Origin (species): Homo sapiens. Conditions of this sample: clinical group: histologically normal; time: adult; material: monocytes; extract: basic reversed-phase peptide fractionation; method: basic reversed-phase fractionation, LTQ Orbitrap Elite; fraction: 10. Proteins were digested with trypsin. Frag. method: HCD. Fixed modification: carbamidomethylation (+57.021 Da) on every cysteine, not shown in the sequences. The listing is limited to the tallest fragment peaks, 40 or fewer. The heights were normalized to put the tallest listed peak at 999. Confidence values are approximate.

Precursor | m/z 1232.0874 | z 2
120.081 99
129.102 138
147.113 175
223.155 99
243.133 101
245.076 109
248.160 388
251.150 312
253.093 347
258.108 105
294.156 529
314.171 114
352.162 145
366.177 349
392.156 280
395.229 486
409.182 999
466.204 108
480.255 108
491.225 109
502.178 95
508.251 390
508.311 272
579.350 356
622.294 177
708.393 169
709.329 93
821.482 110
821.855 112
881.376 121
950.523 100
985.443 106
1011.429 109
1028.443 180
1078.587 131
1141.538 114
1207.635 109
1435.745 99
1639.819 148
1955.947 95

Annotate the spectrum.
ion	m/z
y1 +K	147.113
y2 +T	248.160
y3 +F	395.229
y4 +L	508.311
y5 +A	579.350
y6 +E	708.393
y7 +L	821.482
y8 +E	950.523
y9 +Q	1078.587
y10 +E	1207.635
y12 +LD	1435.745
y14 +GF	1639.819
y17 +NSD	1955.947
b2 +(carb)-LH	294.156
b3 +D	409.182
b4 +V	508.251
b5 +N	622.294
b6 +S	709.329
b8 +DG	881.376
b9 +F	1028.443
b10 +L	1141.538
b14^2	821.855
b9-NH3	1011.429
a1	129.102
a4	480.255
int EL	243.133
int DE	245.076
int HD	253.093
int EQ	258.108
int LEA	314.171
int HDV	352.162
int HDVN	466.204
int DEQE	502.178
immonium F	120.081

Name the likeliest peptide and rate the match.
(carb)-LHDVNSDGFLDEQELEALFTK (firm, 99%)